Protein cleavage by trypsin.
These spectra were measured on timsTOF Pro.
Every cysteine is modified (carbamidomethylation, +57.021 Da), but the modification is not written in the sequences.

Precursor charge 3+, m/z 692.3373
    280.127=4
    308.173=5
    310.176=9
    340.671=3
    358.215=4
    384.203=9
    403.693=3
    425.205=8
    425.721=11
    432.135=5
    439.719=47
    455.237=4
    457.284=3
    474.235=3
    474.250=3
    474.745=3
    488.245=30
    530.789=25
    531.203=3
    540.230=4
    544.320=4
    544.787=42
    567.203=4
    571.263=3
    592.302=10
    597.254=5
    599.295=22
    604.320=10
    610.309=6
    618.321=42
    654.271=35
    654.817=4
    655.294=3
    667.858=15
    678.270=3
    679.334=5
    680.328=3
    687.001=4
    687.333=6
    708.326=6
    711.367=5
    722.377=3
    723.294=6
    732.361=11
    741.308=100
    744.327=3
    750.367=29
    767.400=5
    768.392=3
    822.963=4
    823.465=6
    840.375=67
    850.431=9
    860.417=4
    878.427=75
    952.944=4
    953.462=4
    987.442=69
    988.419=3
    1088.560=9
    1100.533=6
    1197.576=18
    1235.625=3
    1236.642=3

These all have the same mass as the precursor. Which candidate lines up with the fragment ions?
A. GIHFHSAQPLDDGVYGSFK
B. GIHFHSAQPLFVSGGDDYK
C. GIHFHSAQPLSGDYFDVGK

Answer: B

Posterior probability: 0.99
Fragment matches: 310.176 y2, 425.205 y3, 540.230 y4, 597.254 y5, 654.271 y6, 741.308 y7, 840.375 y8, 987.442 y9, 1100.533 y10, 1197.576 y11, 599.295 y11^2+, 952.944 y17^2+, 308.173 b3, 455.237 b4, 592.302 b5, 679.334 b6, 750.367 b7, 878.427 b8, 439.719 b8^2+, 488.245 b9^2+, 1088.560 b10, 544.787 b10^2+, 1235.625 b11, 618.321 b11^2+, 667.858 b12^2+, 711.367 b13^2+, 768.392 b15^2+, 723.294 y7-H2O, 654.817 y12-NH3^2+, 732.361 b7-H2O, 860.417 b8-H2O, 722.377 a7, 850.431 a8, 358.215 int PLF, 457.284 int PLFV